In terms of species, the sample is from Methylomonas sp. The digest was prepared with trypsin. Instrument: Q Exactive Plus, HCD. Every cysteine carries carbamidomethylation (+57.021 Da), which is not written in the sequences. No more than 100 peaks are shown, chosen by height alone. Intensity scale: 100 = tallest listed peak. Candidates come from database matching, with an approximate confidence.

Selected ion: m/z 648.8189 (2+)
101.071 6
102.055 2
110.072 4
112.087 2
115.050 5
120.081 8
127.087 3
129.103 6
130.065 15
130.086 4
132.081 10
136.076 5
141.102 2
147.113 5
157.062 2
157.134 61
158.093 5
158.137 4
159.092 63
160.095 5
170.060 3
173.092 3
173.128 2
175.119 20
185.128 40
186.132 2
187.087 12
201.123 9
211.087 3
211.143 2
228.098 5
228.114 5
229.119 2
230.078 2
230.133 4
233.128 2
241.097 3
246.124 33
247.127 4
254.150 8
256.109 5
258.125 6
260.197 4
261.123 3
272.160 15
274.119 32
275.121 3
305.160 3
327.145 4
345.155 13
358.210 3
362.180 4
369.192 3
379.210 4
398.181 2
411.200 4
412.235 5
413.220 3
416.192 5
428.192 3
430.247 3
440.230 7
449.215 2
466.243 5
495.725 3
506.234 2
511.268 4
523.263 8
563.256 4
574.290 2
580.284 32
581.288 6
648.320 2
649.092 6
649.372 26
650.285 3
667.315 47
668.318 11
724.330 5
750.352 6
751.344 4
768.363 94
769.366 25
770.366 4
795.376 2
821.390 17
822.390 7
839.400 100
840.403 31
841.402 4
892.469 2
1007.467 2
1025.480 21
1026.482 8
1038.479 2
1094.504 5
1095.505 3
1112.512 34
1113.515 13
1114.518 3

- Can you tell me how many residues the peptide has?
  Length: 13 residues.

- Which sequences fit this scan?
  ALSWATSGGSGFR, 99%

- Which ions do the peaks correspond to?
  y1	175.119
y3	379.210
y4	466.243
y5	523.263
y6	580.284
y7	667.315
y8	768.363
y9	839.400
y10	1025.480
y11	1112.512
b2	185.128
b3	272.160
y1-NH3	158.093
y2-NH3	305.160
y3-NH3	362.180
y4-NH3	449.215
y5-NH3	506.234
y6-NH3	563.256
y8-H2O	750.352
y8-NH3	751.344
y9-H2O	821.390
y9-H2O++	411.200
y10-H2O	1007.467
y11-H2O	1094.504
b3-H2O	254.150
b4-H2O	440.230
b5-H2O	511.268
a2	157.134
int. GG	115.050
int. AT	173.092
int. LS-CO	173.128
int. LS	201.123
int. SW-CO	246.124
int. SW-H2O	256.109
int. WA	258.125
int. SW	274.119
int. SWA-H2O	327.145
int. SWA	345.155
R-NH3 immonium	112.087
F immonium	120.081
W immonium	159.092
a2 iso1	158.137
W immonium iso1	160.095
b2 iso1	186.132
int. SW-CO iso1	247.127
int. SW iso1	275.121
y6 iso1	581.288
y7 iso1	668.318
y8 iso1	769.366
y8 iso2	770.366
y9-H2O iso1	822.390
y9 iso1	840.403
y9 iso2	841.402
y10 iso1	1026.482
y11-H2O iso1	1095.505
y11 iso1	1113.515
y11 iso2	1114.518

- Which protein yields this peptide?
  Small ribosomal subunit protein uS11 (rpsK, A0A177MTP8, Methylomonas methanica), residues 40 to 52 (not unique: other genes encoding it, 1).

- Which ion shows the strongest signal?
  m/z 839.400 is y9: the last 9 residues (ATSGGSGFR), charge 1+.

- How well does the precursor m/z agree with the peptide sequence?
  Calculated m/z 648.8202 implies an error of -2.0 ppm.